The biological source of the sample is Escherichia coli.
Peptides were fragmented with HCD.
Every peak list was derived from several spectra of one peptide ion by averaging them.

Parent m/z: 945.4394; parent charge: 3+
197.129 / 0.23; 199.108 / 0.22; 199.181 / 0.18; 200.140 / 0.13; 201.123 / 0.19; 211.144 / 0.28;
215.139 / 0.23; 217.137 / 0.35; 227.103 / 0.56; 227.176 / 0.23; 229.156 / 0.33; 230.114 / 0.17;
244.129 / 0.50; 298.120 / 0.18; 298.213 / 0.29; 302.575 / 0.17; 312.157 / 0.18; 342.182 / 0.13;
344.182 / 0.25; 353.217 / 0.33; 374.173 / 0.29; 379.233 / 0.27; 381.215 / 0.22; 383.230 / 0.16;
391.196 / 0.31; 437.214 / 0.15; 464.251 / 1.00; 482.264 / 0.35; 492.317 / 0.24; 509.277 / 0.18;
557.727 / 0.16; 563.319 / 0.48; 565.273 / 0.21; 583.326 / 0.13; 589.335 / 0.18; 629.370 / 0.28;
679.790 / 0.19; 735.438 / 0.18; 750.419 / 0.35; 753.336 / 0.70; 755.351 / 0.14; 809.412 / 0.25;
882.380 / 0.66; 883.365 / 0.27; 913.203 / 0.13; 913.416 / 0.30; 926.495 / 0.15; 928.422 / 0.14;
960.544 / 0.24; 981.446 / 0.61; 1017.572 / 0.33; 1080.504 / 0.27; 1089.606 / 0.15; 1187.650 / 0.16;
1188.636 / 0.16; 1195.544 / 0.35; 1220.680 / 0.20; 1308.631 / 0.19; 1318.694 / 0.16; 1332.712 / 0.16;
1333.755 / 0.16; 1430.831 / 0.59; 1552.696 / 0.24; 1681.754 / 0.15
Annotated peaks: 437.214 y3; 565.273 y4; 753.336 y6; 882.380 y7; 981.446 y8; 1080.504 y9; 1195.544 y10; 1308.631 y11; 1552.696 y13; 1681.754 y14; 381.215 b4; 482.264 b5; 464.251 b5-H2O; 563.319 b6-H2O; 353.217 a4
Ranking:
- E(-18.01)GVITVEEGSGLEN(+0.98)ELDVVEGMQFDR - strong
Molecular formula: C120H188N30O47S
Calculated monoisotopic mass: 2833.2964 Da
Share of listed intensity explained: 34%
Bond coverage: 12 of 25
Residues the ladder does not order: E1-I4, V6-L12, N14-E15, G21-M22, F24-R26